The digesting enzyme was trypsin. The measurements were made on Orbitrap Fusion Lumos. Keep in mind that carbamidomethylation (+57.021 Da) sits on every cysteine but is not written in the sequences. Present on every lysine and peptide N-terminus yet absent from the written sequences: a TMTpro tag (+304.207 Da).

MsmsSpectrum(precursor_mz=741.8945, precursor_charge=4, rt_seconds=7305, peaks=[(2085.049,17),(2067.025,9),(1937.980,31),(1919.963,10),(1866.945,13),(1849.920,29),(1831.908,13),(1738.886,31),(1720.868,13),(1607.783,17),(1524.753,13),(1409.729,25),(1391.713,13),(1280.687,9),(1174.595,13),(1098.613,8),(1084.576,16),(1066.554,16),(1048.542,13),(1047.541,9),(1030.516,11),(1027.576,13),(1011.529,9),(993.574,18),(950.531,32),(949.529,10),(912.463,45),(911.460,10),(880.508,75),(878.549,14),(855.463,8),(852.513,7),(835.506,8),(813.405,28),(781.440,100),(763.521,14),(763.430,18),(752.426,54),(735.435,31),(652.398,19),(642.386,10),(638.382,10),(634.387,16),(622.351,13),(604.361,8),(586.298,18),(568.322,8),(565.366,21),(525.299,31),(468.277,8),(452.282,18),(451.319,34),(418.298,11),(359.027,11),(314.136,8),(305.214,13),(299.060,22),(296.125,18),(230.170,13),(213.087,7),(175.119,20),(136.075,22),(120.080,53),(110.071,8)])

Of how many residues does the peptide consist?
Residues: 20.

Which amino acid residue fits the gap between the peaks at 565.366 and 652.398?
Here the gap is 87.032, a match for serine (S) with its residue mass of 87.032.

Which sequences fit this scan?
FLSEVFAQLTDEATDDDKRR
Estimated confidence: confident, 99%

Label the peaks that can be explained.
mz,ion
175.119,y1
763.521,y3
878.549,y4
993.574,y5
1280.687,y8
1409.729,y9
1524.753,y10
813.405,y11++
1738.886,y12
1866.945,y13
1937.980,y14
2085.049,y15
452.282,b1
565.366,b2
652.398,b3
781.440,b4
880.508,b5
1027.576,b6
1098.613,b7
1391.713,y9-H2O
1607.783,y11-H2O
1720.868,y12-H2O
1849.920,y13-NH3
1919.963,y14-H2O
2067.025,y15-H2O
634.387,b3-H2O
763.430,b4-H2O
852.513,a5
120.080,imm. F
305.214,whole tag
Another precursor seems to contribute: YGPIVDVYVPLDFYTR [z=3] - b2 525.299, y4 586.298, b3 622.351, b4 735.435, y7 911.460, b6 949.529